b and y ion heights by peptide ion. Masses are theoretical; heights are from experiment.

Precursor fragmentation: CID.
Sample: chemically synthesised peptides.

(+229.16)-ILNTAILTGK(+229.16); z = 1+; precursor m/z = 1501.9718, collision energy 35
[855.550,100] <b6>
[968.634,83] <b7>
[742.466,60] <b5>
[1159.725,56] <y9>
[1069.682,52] <b8>
[647.429,31] <y4>
[1046.641,23] <y8>
[671.429,22] <b4>
[760.513,22] <y5>
[1126.703,20] <b9>
[534.345,19] <y3>
[831.550,16] <y6>
[932.598,16] <y7>
[570.381,11] <b3>
[433.297,6] <y2>
[456.338,5] <b2>

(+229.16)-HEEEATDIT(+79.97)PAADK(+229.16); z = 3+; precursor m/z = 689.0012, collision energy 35
[656.323,100] <y10++>
[668.287,18] <b9++>
[787.850,14] <b12++>
[521.238,13] <b7++>
[730.430,12] <y5>
[562.340,11] <y3>
[365.718,10] <y5++>
[491.303,10] <y2>
[752.332,8] <b11++>
[376.276,7] <y1>
[577.780,6] <b8++>
[620.805,6] <y9++>
[1154.553,6] <b8>
[716.813,5] <b10++>
[845.364,5] <b13++>
[911.444,5] <y6>
[456.225,4] <y6++>
[512.768,4] <y7++>
[633.377,4] <y4>
[1041.469,3] <b7>
[463.724,2] <b6++>
[570.281,2] <y8++>
[625.314,2] <b3>
[754.357,2] <b4>
[926.442,2] <b6>
[825.394,1] <b5>

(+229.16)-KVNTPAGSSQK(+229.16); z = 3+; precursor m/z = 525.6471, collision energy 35
[504.334,100] <y2>
[376.276,90] <y1>
[452.258,87] <y7++>
[591.366,85] <y3>
[600.333,82] <b10++>
[672.424,64] <b4>
[420.761,38] <b6++>
[492.787,36] <b8++>
[536.303,36] <b9++>
[336.716,31] <b4++>
[502.782,31] <y8++>
[735.420,31] <y5>
[449.271,21] <b7++>
[678.398,18] <y4>
[840.514,15] <b6>
[368.214,13] <y5++>
[571.377,13] <b3>
[903.510,13] <y7>
[457.334,10] <b2>
[296.187,8] <y3++>
[339.703,8] <y4++>
[806.457,8] <y6>
[252.671,5] <y2++>
[385.242,5] <b5++>
[897.536,5] <b7>
[229.170,3] <b2++>
[559.804,3] <y9++>
[984.568,3] <b8>